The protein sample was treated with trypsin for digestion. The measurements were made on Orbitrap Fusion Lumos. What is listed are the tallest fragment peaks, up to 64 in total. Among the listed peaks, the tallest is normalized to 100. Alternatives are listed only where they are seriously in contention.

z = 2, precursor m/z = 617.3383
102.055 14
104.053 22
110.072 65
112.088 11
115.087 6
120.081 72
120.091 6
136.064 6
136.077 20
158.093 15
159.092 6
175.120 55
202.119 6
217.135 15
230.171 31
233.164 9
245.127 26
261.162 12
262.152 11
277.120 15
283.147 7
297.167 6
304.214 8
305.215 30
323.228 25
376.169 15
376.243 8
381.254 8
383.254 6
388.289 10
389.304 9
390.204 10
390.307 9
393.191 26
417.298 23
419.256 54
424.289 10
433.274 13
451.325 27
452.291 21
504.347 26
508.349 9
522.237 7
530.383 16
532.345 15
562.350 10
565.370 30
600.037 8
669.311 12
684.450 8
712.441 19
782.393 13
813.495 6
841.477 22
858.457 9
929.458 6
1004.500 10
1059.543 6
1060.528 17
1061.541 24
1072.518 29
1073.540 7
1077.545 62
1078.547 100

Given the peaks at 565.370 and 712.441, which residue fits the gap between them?
They sit 147.071 apart, and that matches phenylalanine (F) (residue mass 147.068).

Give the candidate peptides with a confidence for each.
(+304.21)-FLFEMSR
Estimated probability: 99%
Runners-up: none

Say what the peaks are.
120.081	immonium F
175.120	y1
305.215	whole tag
565.370	b2
393.191	y3
245.127	y2-NH3
841.477	b4
104.053	immonium M
452.291	b1
712.441	b3
158.093	y1-NH3
376.169	y3-NH3
102.055	immonium E
782.393	y6
669.311	y5
262.152	y2
112.088	immonium R-NH3
424.289	a1
390.204	internal-LFE
684.450	a3
522.237	y4
1059.543	b6

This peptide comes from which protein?
Disheveled-associated activator of morphogenesis 1 (Daam1, Q8BPM0), residues 759 to 765.

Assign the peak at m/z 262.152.
The peak at m/z 262.152 belongs to y2, i.e. the last 2 residues (SR), charge 1+.

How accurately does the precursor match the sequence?
The error is +5.9 ppm relative to the theoretical m/z of 617.3347.